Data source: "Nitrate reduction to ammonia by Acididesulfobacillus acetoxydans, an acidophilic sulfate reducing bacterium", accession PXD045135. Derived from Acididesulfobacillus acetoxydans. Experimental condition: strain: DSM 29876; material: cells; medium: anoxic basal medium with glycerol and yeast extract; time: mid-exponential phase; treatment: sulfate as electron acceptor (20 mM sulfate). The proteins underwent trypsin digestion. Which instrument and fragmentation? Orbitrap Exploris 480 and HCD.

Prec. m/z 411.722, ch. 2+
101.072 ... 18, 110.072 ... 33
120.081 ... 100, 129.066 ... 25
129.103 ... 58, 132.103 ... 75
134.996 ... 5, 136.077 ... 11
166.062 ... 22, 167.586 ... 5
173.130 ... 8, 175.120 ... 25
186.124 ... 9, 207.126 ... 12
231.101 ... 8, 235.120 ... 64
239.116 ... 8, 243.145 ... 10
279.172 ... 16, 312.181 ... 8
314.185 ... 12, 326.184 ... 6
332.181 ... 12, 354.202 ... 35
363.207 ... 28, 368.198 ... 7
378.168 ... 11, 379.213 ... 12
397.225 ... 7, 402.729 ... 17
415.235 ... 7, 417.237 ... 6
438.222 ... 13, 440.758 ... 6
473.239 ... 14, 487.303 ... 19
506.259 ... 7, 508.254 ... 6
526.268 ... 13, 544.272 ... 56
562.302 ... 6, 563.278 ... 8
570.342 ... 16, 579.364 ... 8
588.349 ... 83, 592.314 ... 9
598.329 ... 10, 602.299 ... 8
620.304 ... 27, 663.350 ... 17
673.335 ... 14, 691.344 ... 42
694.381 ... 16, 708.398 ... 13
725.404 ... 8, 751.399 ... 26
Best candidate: AGGKTEFI
Certainty: 0.99
Mods: none
Calculated monoisotopic mass: 821.4283 Da
Intensity explained: 41%
Backbone bonds with an ion: 6 of 7
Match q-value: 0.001
Source protein: Ribonuclease HII (rnhB, A0A8S0Y427)
Protein's organism: Acididesulfobacillus acetoxydans
Observed mass: 821.429 Da
Peak assignments:
* 101.072 = a2
* 120.081 = Imm-F
* 129.066 = b2
* 132.103 = y1
* 243.145 = internal-GGK
* 279.172 = y2
* 314.185 = b4
* 378.168 = internal-TEF
* 397.225 = b5-18
* 415.235 = b5
* 526.268 = b6-18
* 544.272 = b6
* 663.350 = a7
* 673.335 = b7-18
* 691.344 = b7
* 694.381 = y6
* 751.399 = y7